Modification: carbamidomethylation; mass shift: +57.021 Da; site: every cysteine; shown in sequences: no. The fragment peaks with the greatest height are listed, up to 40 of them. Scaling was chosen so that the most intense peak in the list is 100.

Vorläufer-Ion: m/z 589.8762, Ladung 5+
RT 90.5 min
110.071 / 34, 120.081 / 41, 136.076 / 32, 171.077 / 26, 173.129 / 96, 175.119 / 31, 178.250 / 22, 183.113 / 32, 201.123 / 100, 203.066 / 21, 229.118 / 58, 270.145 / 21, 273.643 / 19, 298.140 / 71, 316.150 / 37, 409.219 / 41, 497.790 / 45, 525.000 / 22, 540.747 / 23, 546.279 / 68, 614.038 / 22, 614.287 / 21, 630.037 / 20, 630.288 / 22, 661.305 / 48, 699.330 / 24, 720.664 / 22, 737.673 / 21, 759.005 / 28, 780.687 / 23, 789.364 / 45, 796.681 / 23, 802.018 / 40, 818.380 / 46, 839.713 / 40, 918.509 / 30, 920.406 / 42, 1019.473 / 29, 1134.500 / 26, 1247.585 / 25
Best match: IDSLLEN[Deamidated]DRQQTHM[Oxidation]LDVMQDHFSR
Conf.: 50%
Alternative assignments: IDSLLENDRQQ[Deamidated]THM[Oxidation]LDVMQDHFSR (prob. 20%); IDSLLENDRQ[Deamidated]QTHM[Oxidation]LDVMQDHFSR (prob. 20%); IDSLLENDR[Deamidated]QQTHM[Oxidation]LDVMQDHFSR (prob. 5%)
What each peak is, assuming the first: 110.071: H immonium; 120.081: F immonium; 175.119: y1; 201.123: a2; 203.066: internal DS; 229.118: b2; 273.643: y4(2+); 298.140: b3-18; 316.150: b3; 409.219: y3; 546.279: y4; 630.288: y15(3+); 661.305: y5; 699.330: b12-17(2+); 720.664: y17(3+); 759.005: y18(3+); 789.364: y6; 802.018: y19(3+); 839.713: y20(3+); 920.406: y7; 1019.473: y8; 1134.500: y9; 1247.585: y10

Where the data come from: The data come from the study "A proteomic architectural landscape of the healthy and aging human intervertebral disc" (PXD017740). Material from Homo sapiens was analysed. Experimental condition: material: intervertebral disc; extract: 4M guanidine hydrochloride extract, tryptic peptides; fraction: high pH reversed-phase fraction 2. The digesting enzyme was trypsin. Acquired on Orbitrap Fusion Lumos with HCD.